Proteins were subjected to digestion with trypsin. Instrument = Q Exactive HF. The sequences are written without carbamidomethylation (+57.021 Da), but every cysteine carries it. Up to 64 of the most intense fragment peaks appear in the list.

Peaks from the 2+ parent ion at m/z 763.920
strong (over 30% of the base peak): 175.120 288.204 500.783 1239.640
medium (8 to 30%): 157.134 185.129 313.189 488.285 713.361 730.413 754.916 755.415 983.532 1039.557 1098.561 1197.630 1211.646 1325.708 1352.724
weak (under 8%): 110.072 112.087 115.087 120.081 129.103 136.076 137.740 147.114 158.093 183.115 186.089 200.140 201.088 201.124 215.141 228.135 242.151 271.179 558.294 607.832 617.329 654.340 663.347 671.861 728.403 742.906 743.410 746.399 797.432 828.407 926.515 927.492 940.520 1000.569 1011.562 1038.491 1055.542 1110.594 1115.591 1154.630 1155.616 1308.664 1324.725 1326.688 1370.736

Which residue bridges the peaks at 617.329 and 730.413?
gap=113.084; residue=leucine or isoleucine (L/I); residue mass=113.084

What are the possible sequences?
ALQVDGGRLEAELR
Probability correct: 99%

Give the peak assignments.
imm. R-NH3 (112.087), a2 (157.134), y1-NH3 (158.093), y1 (175.120), b2 (185.129), int(QV-CO) (200.140), int(EA) (201.088), int(QV) (228.135), int(LQ) (242.151), y2-NH3 (271.179), y2 (288.204), b3 (313.189), y4 (488.285), y9²⁺ (500.783), y10²⁺ (558.294), y11²⁺ (607.832), y5 (617.329), y12-NH3²⁺ (663.347), y12²⁺ (671.861), y13²⁺ (728.403), y6 (730.413), p-H2O²⁺ (754.916), p-NH3²⁺ (755.415), b8 (797.432), y8-NH3 (926.515), y9-NH3 (983.532), a10 (1011.562), b10 (1039.557), y10-NH3 (1098.561), b11 (1110.594), y10 (1115.591), y11-NH3 (1197.630), a12 (1211.646), b12 (1239.640), a13 (1324.725), b13 (1352.724)

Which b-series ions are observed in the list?
b2, b3, b8, b10, b11, b12 and b13.

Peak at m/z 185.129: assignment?
The m/z 185.129 peak is b2, meaning the first 2 residues (AL), charge 1+.